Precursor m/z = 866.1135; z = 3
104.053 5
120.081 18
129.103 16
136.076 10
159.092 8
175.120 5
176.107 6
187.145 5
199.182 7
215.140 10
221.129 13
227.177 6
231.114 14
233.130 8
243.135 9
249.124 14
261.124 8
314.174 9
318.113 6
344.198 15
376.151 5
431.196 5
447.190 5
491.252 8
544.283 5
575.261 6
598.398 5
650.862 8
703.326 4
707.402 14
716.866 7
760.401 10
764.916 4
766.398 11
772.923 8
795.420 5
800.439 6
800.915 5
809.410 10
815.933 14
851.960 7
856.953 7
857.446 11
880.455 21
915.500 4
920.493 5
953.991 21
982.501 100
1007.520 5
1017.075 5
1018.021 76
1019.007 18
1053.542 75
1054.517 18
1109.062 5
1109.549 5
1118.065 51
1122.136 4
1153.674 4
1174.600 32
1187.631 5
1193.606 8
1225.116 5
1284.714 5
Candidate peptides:
1. FTLEAAGFEVVTAATGRDGLESAQR	99%
Molecular formula: C112H178N32O39
Monoisotopic mass: 2595.2929 Da
Precursor mass error: +9.9 ppm
Share of listed intensity explained: 67%
Bond coverage: 13 of 24
From protein: Phosphate regulon transcriptional regulatory protein PhoB (phoB, Q72D47)
Fragment ions: 175.120 (y1), 760.401 (y7), 716.866 (y14^2+), 766.398 (y15^2+), 815.933 (y16^2+), 880.455 (y17^2+), 953.991 (y18^2+), 982.501 (y19^2+), 1018.021 (y20^2+), 1053.542 (y21^2+), 1118.065 (y22^2+), 1174.600 (y23^2+), 1225.116 (y24^2+), 249.124 (b2), 491.252 (b4), 1109.062 (y22-H2O^2+), 1109.549 (y22-NH3^2+), 231.114 (b2-H2O), 344.198 (b3-H2O), 544.283 (b5-H2O), 221.129 (a2), 187.145 (TL-CO internal), 215.140 (TL internal), 243.135 (LE internal), 314.174 (LEA internal), 120.081 (immonium F)

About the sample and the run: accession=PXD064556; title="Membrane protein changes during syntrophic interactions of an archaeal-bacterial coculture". Species in the dataset: Nitratidesulfovibrio vulgaris str. Hildenborough and Methanococcus maripaludis S2. Sample conditions: material: whole cells; medium: CCMA medium, anaerobic, 37 °C; time: stationary phase. Cleaved with trypsin. Instrument = Orbitrap Exploris 480; fragmentation = HCD.